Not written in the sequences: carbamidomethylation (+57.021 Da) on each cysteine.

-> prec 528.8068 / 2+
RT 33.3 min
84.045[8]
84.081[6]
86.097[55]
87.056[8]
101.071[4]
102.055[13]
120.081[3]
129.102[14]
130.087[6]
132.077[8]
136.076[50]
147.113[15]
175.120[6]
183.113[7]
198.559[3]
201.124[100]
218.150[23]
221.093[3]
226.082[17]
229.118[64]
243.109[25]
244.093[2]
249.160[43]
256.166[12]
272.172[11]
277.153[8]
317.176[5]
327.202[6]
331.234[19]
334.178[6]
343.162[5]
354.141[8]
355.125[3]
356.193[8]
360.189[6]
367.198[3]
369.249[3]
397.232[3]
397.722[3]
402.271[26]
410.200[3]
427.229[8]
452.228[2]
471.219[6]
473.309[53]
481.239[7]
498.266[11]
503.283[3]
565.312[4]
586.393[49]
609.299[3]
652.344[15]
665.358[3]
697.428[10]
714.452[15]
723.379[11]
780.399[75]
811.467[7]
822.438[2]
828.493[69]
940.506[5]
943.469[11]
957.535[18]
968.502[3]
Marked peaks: [(147.113, "y1"), (218.150, "y2"), (331.234, "y3"), (402.271, "y4"), (473.309, "y5"), (586.393, "y6"), (714.452, "y7"), (828.493, "y8"), (957.535, "y9"), (229.118, "b2"), (343.162, "b3"), (471.219, "b4"), (129.102, "y1-H2O"), (130.087, "y1-NH3"), (697.428, "y7-NH3"), (811.467, "y8-NH3"), (940.506, "y9-NH3"), (822.438, "b8-NH3"), (201.124, "a2"), (226.082, "int(EN-H2O)"), (243.109, "int(NQ)"), (244.093, "int(EN)"), (256.166, "int(LAA)"), (327.202, "int(AALA)"), (356.193, "int(NQL)"), (369.249, "int(LAAL)"), (427.229, "int(NQLA)"), (84.045, "immonium E-H2O"), (84.081, "immonium K-NH3"), (86.097, "immonium L/I"), (87.056, "immonium N"), (101.071, "immonium Q"), (102.055, "immonium E")]
Top hit: VENQLAALAK (prob. 99%)
Chemical formula: C46H81N13O15
Calculated monoisotopic mass: 1055.5975 Da
Mass error: +1.5 ppm
Explained intensity: 68%
Protein match: Triosephosphate isomerase (SMACR_02004, A0A8S8ZJU5)
Organism: Sordaria macrospora

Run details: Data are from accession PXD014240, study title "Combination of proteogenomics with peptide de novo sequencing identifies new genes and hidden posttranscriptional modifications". Material from Sordaria macrospora was analysed. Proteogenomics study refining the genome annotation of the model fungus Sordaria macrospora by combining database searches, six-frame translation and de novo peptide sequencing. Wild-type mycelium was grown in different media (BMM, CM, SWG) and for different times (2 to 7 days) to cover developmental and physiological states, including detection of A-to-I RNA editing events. Sample conditions: strain: R19027 (wild type); genotype: wild type; genome: PRJNA391581; material: mycelium; time: 7 days; medium: BMM liquid medium; method: trypsin digestion, pH 8. Digestion protease: trypsin.